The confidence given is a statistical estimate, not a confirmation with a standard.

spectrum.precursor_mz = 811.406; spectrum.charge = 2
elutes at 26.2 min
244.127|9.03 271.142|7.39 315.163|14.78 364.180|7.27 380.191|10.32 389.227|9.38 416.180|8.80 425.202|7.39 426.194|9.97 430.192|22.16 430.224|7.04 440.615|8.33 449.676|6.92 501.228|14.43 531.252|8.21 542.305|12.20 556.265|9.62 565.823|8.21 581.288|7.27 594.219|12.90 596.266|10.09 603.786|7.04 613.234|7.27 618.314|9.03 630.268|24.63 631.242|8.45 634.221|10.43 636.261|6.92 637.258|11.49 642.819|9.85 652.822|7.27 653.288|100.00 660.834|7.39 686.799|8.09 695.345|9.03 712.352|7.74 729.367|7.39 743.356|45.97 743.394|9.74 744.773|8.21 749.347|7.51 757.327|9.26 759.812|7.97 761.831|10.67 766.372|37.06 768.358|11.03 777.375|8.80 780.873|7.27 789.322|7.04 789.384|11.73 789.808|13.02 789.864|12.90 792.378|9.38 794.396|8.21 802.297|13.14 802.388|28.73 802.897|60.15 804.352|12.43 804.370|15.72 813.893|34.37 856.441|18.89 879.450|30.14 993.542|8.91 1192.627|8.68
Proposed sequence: KDAEAEIVIGGNYDK, tentative; else KDAEAEIIVGGNYDK, speculative
The order of two neighbouring residues is in doubt.
Measured neutral mass: 1620.797 Da
Matched peaks (top candidate): 425.20 (y3), 596.27 (y5), 653.29 (y6), 766.37 (y7), 244.13 (b2), 315.16 (b3), 856.44 (b8), 636.26 (y6-NH3), 749.35 (y7-NH3), 581.29 (y11-NH3^2+), 426.19 (b4-H2O), 802.90 (prec-NH3^2+)

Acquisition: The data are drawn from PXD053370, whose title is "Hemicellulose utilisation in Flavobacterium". The sample originates from Flavobacterium sp. F52. Sample conditions: material: whole cells; medium: minimal A medium with glucose. Protein digestion was performed with trypsin. The peptides were measured on Orbitrap Fusion.